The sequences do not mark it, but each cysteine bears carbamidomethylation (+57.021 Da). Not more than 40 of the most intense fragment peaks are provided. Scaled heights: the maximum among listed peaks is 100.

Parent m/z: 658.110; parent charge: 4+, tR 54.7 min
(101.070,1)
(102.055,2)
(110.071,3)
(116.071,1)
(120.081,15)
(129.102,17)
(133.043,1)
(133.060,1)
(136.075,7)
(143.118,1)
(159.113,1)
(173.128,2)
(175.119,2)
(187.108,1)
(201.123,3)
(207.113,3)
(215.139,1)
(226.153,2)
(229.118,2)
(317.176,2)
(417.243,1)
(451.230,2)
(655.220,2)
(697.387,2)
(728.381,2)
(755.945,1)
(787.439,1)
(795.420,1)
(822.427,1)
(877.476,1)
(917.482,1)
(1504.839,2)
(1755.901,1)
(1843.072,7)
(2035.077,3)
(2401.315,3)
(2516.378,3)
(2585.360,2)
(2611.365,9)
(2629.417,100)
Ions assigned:
175.119: y(1)
417.243: y(3)
787.439: y(6)
1504.839: y(12)
1843.072: y(15)
2401.315: y(20)
2516.378: y(21)
2629.417: precursor
101.070: imm. Q
102.055: imm. E
120.081: imm. F
Interpretation: [Acetyl]-ADDKDSLPKLKDLTFLKNQLER
Probability correct: 90%
Monoisotopic mass: 2628.4123 Da
Intensity explained: 64%
Bonds covered: 7 of 21
Protein match: Predicted gene, 58354 (Gm58354, A0AAQ4VMW9)
Protein positions: 2-23
Precursor neutral mass: 2628.411 Da
Residues the ladder does not order: D3-L7, P8-L10, K11-L16, K17-Q19, L20-E21

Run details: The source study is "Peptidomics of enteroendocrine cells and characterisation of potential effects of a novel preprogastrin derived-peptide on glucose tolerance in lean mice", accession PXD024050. Sample from Mus musculus. Protease digestion: not performed. Note that the instrument was Q Exactive.